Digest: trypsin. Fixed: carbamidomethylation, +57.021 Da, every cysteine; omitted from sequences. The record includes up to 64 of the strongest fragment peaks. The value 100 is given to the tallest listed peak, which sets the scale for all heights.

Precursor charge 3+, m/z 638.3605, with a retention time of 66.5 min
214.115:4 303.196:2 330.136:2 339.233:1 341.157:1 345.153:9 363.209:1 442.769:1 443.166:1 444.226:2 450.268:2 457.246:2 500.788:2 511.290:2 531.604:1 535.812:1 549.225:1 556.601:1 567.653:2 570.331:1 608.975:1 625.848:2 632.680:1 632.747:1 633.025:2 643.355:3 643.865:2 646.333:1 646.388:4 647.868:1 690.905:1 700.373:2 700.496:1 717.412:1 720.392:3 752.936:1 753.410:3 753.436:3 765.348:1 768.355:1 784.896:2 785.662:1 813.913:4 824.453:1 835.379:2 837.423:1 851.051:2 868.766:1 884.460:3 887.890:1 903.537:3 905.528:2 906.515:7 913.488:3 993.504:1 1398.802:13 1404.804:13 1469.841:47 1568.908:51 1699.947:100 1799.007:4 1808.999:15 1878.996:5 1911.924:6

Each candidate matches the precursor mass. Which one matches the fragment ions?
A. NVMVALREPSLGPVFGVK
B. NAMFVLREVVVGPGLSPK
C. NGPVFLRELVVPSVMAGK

NVMVALREPSLGPVFGVK, labeled A. Number of matched b and y ions: 15 for A, 1 for B and 5 for C.

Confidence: 0.99
What each peak is:
- b2, 214.115
- y3, 303.196
- b3, 345.153
- b4, 444.226
- y4, 450.268
- b8++, 457.246
- y10++, 500.788
- precursor-NH3+++, 632.680
- y12++, 643.355
- y6, 646.388
- y13-H2O++, 690.905
- y9, 903.537
- b8, 913.488
- b9-NH3, 993.504
- y13, 1398.802
- y14, 1469.841
- y15, 1568.908
- y16, 1699.947
- y17, 1799.007